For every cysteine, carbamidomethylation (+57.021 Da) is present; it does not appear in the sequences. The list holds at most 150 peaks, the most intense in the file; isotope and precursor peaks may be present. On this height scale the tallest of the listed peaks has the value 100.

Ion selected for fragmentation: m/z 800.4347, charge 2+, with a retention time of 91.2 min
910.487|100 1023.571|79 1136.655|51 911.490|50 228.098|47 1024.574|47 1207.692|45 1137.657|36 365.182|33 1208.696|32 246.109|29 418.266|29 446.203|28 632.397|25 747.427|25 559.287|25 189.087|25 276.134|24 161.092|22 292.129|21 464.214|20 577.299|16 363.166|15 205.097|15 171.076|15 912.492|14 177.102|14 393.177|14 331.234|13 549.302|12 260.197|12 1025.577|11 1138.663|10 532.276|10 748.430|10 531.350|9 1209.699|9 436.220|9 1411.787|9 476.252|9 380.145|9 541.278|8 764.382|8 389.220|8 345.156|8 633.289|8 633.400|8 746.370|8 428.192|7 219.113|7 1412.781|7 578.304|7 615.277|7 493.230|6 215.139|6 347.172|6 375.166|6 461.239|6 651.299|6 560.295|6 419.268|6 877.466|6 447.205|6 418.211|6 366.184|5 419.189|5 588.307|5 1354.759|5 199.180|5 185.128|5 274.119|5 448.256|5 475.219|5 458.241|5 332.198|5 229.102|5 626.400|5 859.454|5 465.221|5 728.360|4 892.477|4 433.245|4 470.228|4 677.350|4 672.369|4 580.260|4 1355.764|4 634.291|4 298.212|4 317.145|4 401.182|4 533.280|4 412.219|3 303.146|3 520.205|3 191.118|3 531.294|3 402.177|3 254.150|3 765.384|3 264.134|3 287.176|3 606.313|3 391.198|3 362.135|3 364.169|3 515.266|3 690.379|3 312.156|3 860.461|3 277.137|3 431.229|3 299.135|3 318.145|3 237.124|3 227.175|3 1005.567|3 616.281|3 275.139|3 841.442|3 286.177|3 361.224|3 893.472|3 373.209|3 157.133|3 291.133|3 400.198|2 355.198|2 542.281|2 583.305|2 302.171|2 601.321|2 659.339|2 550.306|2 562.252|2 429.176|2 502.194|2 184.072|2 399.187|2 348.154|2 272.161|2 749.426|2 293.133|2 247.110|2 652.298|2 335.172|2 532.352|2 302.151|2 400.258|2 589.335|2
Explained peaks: {"260.197": "y2", "331.234": "y3", "418.266": "y4", "531.350": "y5", "632.397": "y6", "747.427": "y7", "910.487": "y8", "1023.571": "y9", "1136.655": "y10", "1207.692": "y11", "1354.759": "y12", "1411.787": "y13", "189.087": "b2", "246.109": "b3", "393.177": "b4", "464.214": "b5", "577.299": "b6", "690.379": "b7", "400.258": "y4-H2O", "892.477": "y8-H2O", "1005.567": "y9-H2O", "171.076": "b2-H2O", "228.098": "b3-H2O", "375.166": "b4-H2O", "446.203": "b5-H2O", "559.287": "b6-H2O", "672.369": "b7-H2O", "161.092": "a2", "365.182": "a4", "436.220": "a5", "549.302": "a6", "157.133": "int(AL-CO)", "177.102": "int(GF-CO)", "185.128": "int(AL)", "191.118": "int(FA-CO)", "199.180": "int(LI-CO)", "205.097": "int(GF)", "215.139": "int(TL)", "219.113": "int(FA)", "227.175": "int(LI)", "254.150": "int(LSA-H2O)", "272.161": "int(LSA)", "274.119": "int(SGF-H2O)", "276.134": "int(GFA)", "292.129": "int(SGF)", "298.212": "int(ALI)", "302.171": "int(TLS)", "332.198": "int(FAL)", "362.135": "int(YDT-H2O)", "363.166": "int(SGFA)", "373.209": "int(TLSA)", "380.145": "int(YDT)", "389.220": "int(GFAL)", "493.230": "int(IYDT)", "229.102": "b3-H2O iso1", "247.110": "b3 iso1", "277.137": "int(GFA) iso1", "293.133": "int(SGF) iso1", "364.169": "int(SGFA) iso1", "366.184": "a4 iso1", "419.268": "y4 iso1", "447.205": "b5-H2O iso1", "465.221": "b5 iso1", "532.352": "y5 iso1", "550.306": "a6 iso1", "560.295": "b6-H2O iso1", "578.304": "b6 iso1", "633.400": "y6 iso1", "748.430": "y7 iso1", "749.426": "y7 iso2", "911.490": "y8 iso1", "912.492": "y8 iso2", "1024.574": "y9 iso1", "1025.577": "y9 iso2", "1137.657": "y10 iso1", "1138.663": "y10 iso2", "1208.696": "y11 iso1", "1209.699": "y11 iso2", "1355.764": "y12 iso1", "1412.781": "y13 iso1"}
Ranked matches:
#1 TSGFALIYDTLSALK (99%)
Elemental formula: C74H118N16O23
Precursor error: -0.5 ppm
Bonds covered: 12 of 14
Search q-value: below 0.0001
Order taken from the database: T1-S2, L14-K15

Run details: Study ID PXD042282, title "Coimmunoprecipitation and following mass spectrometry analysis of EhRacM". Organism(s): Entamoeba histolytica HM-1:IMSS. The study asks which proteins bind the Rho small GTPase EhRacM, a negative regulator of macropinocytosis in Entamoeba histolytica. HA-tagged EhRacM and an empty HA vector (mock) were expressed in trophozoites, crosslinked, and immunoprecipitated with anti-HA. Three independent co-IP pairs were analysed by shotgun proteomics. The sample: strain: HM-1:IMSS; material: trophozoites; genotype: empty vector (pEhEx-HA mock); treatment: DSP crosslinking; medium: BIS medium; extract: anti-HA co-immunoprecipitation eluate. The digest was prepared with trypsin. The spectra were recorded on Orbitrap Fusion Lumos.